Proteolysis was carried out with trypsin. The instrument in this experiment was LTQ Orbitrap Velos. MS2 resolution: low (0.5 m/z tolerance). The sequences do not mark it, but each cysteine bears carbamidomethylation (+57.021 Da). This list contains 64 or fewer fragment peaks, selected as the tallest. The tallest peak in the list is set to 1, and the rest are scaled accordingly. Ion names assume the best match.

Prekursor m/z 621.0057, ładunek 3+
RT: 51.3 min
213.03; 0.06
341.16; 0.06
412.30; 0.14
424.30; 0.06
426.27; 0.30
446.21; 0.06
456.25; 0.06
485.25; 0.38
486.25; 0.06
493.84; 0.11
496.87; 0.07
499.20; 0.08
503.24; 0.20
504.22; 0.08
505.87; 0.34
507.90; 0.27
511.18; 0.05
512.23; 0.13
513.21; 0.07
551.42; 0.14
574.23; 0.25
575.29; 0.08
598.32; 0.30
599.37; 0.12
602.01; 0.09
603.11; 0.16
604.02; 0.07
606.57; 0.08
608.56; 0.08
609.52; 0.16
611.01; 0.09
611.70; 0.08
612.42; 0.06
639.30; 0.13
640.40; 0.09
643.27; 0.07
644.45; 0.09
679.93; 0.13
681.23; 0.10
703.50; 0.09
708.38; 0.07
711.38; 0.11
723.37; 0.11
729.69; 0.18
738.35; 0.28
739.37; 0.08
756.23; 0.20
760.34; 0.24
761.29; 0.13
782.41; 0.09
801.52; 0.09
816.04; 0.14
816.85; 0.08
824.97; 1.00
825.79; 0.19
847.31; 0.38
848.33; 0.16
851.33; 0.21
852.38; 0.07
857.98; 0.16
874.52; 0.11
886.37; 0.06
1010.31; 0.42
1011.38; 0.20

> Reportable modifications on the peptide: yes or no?
No modification to report.

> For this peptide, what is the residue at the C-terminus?
K (lysine).

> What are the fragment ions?
824.97 -> y14(2+), 1010.31 -> y8, 485.25 -> y4-H2O, 847.31 -> y7, 505.87 -> y8(2+), 426.27 -> b8(2+), 738.35 -> b7, 507.90 -> b9(2+), 574.23 -> y5, 760.34 -> y6, 851.33 -> b8, 503.24 -> y4, 1011.38 -> y8 M+1, 857.98 -> b15(2+), 848.33 -> y7 M+1, 551.42 -> b10(2+), 761.29 -> y6 M+1, 679.93 -> b12(2+), 874.52 -> y15(2+), 681.23 -> b6, 801.52 -> b14(2+), 644.45 -> b11(2+), 703.50 -> y12(2+), 575.29 -> y5 M+1, 504.22 -> y4 M+1, 739.37 -> b7 M+1, 852.38 -> b8 M+1, 708.38 -> b13(2+), 456.25 -> b4, 341.16 -> b3, 213.03 -> b2, 446.21 -> y3, 424.30 -> y7(2+)

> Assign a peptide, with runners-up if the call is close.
{"IVKDPQGIYSWAGWIK": "high"}

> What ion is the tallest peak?
Ion y14(2+) is the peak at m/z 824.97: the last 14 residues (KDPQGIYSWAGWIK), charge 2+.

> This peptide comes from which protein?
9530003J23Rik protein (Lyz3, Q8BM26), residues 120 to 135.

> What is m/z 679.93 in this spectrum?
Assignment for m/z 679.93: b12(2+), i.e. the first 12 residues (IVKDPQGIYSWA), charge 2+.

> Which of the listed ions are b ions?
b2, b3, b4, b6, b7, b8, b9, b10, b11, b12, b13, b14 and b15.